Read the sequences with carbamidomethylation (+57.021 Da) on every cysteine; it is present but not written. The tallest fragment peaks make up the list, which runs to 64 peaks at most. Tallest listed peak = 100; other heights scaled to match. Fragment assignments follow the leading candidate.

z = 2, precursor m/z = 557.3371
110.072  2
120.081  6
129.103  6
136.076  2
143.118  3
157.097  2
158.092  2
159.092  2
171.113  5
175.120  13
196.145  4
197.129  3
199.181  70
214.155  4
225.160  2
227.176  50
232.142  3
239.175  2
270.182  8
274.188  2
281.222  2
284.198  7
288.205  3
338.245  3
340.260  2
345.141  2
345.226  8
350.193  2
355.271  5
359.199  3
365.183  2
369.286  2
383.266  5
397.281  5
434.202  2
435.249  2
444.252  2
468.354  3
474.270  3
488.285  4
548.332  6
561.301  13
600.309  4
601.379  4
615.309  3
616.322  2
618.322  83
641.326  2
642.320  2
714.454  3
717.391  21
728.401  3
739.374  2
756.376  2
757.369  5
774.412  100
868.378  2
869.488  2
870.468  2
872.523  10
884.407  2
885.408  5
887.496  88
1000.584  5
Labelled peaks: internal GV-CO = 129.103, internal LG-CO = 143.118, internal GV = 157.097, y1-NH3 = 158.092, internal LG = 171.113, y1 = 175.120, a2 = 199.181, b2 = 227.176, internal LGV = 270.182, y2 = 274.188, internal LLG = 284.198, b3 = 340.260, internal GSEA = 345.141, y3 = 345.226, y7-H2O(2+) = 350.193, y7(2+) = 359.199, a4 = 369.286, internal LLGV = 383.266, b4 = 397.281, y9-H2O(2+) = 435.249, y9(2+) = 444.252, y4 = 474.270, precursor-H2O(2+) = 548.332, y5 = 561.301, y6-H2O = 600.309, y6 = 618.322, y7 = 717.391, y8 = 774.412, y9-H2O = 869.488, y9-NH3 = 870.468, y9 = 887.496, y10 = 1000.584
Peptide call: LLLGVGSEAVR
Reliability: secure, 99%
Formula: C49H88N14O15 | Calculated monoisotopic mass: 1112.6554 Da | Precursor error: +3.8 ppm | Share of listed intensity explained: 84% | Observed mass: 1112.660 Da

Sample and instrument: Organism(s): Homo sapiens. Tandem mass spectra were obtained by HCD.